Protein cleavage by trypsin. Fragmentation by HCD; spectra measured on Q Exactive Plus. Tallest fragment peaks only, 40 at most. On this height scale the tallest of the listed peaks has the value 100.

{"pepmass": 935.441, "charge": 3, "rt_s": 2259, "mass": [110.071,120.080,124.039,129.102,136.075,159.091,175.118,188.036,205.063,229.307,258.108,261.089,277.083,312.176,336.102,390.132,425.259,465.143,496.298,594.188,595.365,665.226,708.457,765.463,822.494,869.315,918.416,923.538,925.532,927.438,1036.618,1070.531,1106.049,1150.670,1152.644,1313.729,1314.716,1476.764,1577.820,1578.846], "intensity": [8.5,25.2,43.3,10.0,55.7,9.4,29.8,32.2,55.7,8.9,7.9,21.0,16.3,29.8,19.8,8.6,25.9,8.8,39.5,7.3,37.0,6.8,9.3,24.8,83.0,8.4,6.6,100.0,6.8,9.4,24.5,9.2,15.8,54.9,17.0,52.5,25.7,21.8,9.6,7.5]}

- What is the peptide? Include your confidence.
  - GM[Oxidation]MEEAGFEQTTYYNLTGGIVALHR - confident

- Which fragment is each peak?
  m/z 923.538: y9
m/z 822.494: y8
m/z 136.075: Y immonium
m/z 205.063: b2
m/z 1150.670: y11
m/z 1313.729: y12
m/z 496.298: y4
m/z 595.365: y5
m/z 312.176: y2
m/z 175.118: y1
m/z 425.259: y3
m/z 120.080: F immonium
m/z 765.463: y7
m/z 1036.618: y10
m/z 1476.764: y13
m/z 261.089: internal ME
m/z 336.102: b3
m/z 1106.049: y20^2
m/z 1577.820: y14
m/z 708.457: y6
m/z 1070.531: y19^2
m/z 465.143: b4
m/z 390.132: internal MEE
m/z 110.071: H immonium
m/z 869.315: b8
m/z 258.108: internal EQ
m/z 594.188: b5
m/z 665.226: b6